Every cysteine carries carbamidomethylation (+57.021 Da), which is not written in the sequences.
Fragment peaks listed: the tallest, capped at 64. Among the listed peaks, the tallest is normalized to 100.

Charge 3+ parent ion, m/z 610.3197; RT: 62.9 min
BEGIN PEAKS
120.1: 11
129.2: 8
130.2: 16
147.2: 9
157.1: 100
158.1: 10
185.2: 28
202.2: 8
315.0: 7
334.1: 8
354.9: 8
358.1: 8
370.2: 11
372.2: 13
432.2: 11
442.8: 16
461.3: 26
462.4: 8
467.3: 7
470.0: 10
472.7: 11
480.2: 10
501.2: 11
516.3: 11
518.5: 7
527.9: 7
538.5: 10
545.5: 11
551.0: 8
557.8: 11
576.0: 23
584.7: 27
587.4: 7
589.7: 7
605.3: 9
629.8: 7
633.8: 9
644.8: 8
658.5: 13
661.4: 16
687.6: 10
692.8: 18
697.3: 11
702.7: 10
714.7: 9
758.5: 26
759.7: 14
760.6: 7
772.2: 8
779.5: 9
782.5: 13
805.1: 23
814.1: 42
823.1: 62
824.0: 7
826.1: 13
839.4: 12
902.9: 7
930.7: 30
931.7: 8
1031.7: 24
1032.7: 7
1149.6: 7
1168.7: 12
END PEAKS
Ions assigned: y1 = 147.2, y5 = 461.3, y10 = 930.7, y11 = 1031.7, y11^2 = 516.3, y13^2 = 658.5, y16^2 = 823.1, b2 = 185.2, y1-H2O = 129.2, y1-NH3 = 130.2, y16-H2O^2 = 814.1, b9-H2O^2 = 470.0, b10-H2O^2 = 518.5, a2 = 157.1, b11-H2O^2 or y12-H2O^2 = 576.0, b11^2 or y12^2 = 584.7, y7 or b6 = 661.4, y15^2 or y8-H2O = 758.5, y12 or b11 = 1168.7, F immonium = 120.1, y5 isotope = 462.4, y10 isotope = 931.7, y11 isotope = 1032.7
Peptide candidates:
1. AIELSFHTGPDSIGGSLK	firm
Modifications: none
Theoretical neutral mass: 1827.9367 Da
Precursor mass error: +0.3 ppm
Share of listed intensity explained: 56%
Cleavages seen: 6 of 17

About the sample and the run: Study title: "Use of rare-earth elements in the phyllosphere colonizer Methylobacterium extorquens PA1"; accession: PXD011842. This one is from Methylorubrum extorquens PA1. The sample: strain: PA1; material: bacterial cells. The peptides result from digestion with trypsin. Acquisition: HCD on Orbitrap Fusion. MS2 resolution: low (0.5 m/z tolerance).